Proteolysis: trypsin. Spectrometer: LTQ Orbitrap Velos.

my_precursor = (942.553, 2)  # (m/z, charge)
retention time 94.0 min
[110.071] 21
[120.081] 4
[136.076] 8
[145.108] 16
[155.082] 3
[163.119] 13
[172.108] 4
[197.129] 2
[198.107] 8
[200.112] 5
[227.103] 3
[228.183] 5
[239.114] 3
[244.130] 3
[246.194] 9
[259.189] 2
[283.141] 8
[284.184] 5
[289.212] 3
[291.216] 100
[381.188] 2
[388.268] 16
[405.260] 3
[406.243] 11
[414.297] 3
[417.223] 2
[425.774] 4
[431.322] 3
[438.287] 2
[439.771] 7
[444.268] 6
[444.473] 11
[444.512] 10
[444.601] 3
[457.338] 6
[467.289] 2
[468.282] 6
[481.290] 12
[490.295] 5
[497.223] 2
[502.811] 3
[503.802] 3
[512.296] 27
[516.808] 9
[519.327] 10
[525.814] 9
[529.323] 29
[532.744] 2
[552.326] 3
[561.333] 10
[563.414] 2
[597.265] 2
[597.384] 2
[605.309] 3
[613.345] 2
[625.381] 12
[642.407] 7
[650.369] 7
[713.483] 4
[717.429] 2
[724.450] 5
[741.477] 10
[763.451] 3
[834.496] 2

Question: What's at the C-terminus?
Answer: K = lysine.

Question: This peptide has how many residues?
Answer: The peptide is 14 residues long.

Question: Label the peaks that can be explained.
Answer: immonium H = 110.071, whole tag = 145.108, internal-HT = 239.114, internal-TAA = 244.130, y1 = 291.216, internal-HTAA = 381.188, y2 = 406.243, b2 = 414.297, b7-H2O²⁺ = 481.290, b7²⁺ = 490.295, b3-NH3 = 512.296, b8-H2O²⁺ = 516.808, y3 = 519.327, b8²⁺ = 525.814, b3 = 529.323, b9-H2O²⁺ = 552.326, b9²⁺ = 561.333, y10-NH3²⁺ = 613.345, b4-NH3 = 625.381, b4 = 642.407, y4 = 650.369, a5 = 713.483, b5-NH3 = 724.450, b5 = 741.477, y5 = 763.451, y6 = 834.496

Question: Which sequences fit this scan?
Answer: (itraq4)-RLDLVHTAALMLDK(itraq4)
Assignment confidence: very strong, 99%
Competing matches: none close

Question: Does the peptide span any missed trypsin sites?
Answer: Yes; the enzyme missed 1, after R1.

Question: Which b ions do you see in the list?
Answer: b2, b3, b4, b5, b7, b8 and b9.

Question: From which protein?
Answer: U5 small nuclear ribonucleoprotein 200 kDa helicase (SNRNP200, O75643), residues 953 to 966.

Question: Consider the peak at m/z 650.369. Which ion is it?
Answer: The peak at m/z 650.369 belongs to y4, i.e. the last 4 residues (MLDK), charge 1+.